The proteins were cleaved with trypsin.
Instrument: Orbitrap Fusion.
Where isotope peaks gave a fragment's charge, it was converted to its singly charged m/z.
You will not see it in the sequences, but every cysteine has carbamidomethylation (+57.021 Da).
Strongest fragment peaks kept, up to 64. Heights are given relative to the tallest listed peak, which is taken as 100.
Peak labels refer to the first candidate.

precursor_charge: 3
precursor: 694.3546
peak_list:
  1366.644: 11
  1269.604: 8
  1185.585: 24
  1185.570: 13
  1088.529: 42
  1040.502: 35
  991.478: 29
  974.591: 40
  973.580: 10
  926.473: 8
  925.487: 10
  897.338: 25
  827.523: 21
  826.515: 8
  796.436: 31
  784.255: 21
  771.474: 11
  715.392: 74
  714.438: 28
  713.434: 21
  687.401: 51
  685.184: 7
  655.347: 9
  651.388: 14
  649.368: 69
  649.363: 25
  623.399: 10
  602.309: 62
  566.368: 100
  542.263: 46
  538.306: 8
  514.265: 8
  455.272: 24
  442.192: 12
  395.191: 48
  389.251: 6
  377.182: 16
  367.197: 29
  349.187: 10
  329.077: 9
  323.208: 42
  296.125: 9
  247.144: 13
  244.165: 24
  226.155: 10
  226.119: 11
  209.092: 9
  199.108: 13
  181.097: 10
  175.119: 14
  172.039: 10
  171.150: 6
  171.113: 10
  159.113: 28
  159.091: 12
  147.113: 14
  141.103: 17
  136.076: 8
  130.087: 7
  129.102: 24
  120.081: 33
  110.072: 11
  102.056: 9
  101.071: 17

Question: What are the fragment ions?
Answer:
175.119 y(1)
389.251 y(3)
649.368 y(5)
796.436 y(6)
925.487 y(7)
1040.502 y(8)
1269.604 y(10)
455.272 b(5)
602.309 b(6)
715.392 b(7)
538.306 b(6)-CH4SO
687.401 a(7)
442.192 internal-PTQD
101.071 imm Q
102.056 imm E
120.081 imm F
136.076 imm Y

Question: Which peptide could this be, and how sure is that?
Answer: RGVAAM(ox)LPTQDEFPYTIR
Estimated probability: 0.99